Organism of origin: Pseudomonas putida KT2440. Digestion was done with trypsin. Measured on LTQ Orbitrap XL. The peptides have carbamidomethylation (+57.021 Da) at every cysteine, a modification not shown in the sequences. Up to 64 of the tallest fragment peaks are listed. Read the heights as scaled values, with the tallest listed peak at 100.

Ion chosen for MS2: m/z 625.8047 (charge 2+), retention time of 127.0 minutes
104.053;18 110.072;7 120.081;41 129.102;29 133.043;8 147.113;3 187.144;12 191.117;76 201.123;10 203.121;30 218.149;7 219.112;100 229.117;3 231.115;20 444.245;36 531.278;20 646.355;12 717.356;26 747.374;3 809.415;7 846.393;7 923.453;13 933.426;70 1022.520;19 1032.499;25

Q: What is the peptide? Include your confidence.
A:
1. AFVSEWSPEAK [99%]

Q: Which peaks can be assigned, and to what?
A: 120.08 is imm(F), 129.10 is y1-18, 147.11 is y1, 191.12 is a2, 201.12 is y2-17, 218.15 is y2, 219.11 is b2, 444.25 is y4, 531.28 is y5, 717.36 is y6, 846.39 is y7, 933.43 is y8, 1032.50 is y9

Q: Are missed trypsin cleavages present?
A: None.

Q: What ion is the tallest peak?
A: m/z: 219.112 | Ion: b2 | Description: the first 2 residues (AF), charge 1+